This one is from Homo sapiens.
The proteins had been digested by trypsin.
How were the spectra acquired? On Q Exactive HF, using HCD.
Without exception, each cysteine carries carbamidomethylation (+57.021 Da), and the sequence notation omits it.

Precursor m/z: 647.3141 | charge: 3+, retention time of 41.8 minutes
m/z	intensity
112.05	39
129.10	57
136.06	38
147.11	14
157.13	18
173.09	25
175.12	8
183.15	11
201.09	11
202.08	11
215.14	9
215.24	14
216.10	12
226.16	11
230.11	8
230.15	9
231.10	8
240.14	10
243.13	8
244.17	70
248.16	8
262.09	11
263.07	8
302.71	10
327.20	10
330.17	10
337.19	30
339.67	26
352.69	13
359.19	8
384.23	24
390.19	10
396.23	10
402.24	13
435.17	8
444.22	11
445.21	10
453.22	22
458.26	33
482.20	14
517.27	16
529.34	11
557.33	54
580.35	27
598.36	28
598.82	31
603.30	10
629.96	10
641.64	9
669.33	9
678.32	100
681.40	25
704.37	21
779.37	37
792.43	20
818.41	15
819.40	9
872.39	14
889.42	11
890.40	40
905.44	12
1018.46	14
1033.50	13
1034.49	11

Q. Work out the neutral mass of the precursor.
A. 1938.920 Da = 3 × (m/z − 1.00728).

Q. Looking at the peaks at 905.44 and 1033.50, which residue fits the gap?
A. The difference is 128.06, which corresponds to glutamine (Q), residue mass 128.06.

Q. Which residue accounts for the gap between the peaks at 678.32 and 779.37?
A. A difference of 101.05 is observed; it matches threonine (T), residue mass 101.05.

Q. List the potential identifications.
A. KTEVVM(ox)NSQQTPVGT(ph)PK
Estimated probability: 0.99

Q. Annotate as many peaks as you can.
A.
m/z 129.10: y1-H2O+
m/z 147.11: y1+
m/z 202.08: NS internal
m/z 216.10: SQ internal
m/z 226.16: y2-H2O+
m/z 230.11: QT internal
m/z 230.15: b2+
m/z 231.10: TE internal
m/z 244.17: y2+
m/z 262.09: M(ox)N internal
m/z 327.20: y3-H3PO4+
m/z 330.17: TEV internal
m/z 339.67: y6++
m/z 352.69: b6++
m/z 359.19: b3+
m/z 384.23: y4-H3PO4+
m/z 390.19: y7++
m/z 435.17: PVGT(ph) internal
m/z 444.22: b8-H2O++
m/z 445.21: y8-H2O++
m/z 453.22: b8++
m/z 458.26: b4+
m/z 482.20: y4+
m/z 529.34: a5+
m/z 557.33: b5+
m/z 580.35: y6-H3PO4+
m/z 641.64: prec-NH3+++
m/z 678.32: y6+
m/z 681.40: y7-H3PO4+
m/z 704.37: b6+
m/z 779.37: y7+
m/z 818.41: b7+
m/z 889.42: y8-H2O+
m/z 890.40: y8-NH3+
m/z 905.44: b8+
m/z 1018.46: y9-NH3+
m/z 1033.50: b9+

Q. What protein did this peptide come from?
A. Paralemmin-1 (PALM, O75781), residues 131 to 147.

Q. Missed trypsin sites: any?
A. The peptide has 1, after K1.

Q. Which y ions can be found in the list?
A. y1, y2, y4, y6 and y7.

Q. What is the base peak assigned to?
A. You are looking at y6+ at m/z 678.32, which corresponds to the last 6 residues (PVGTPK), charge 1+.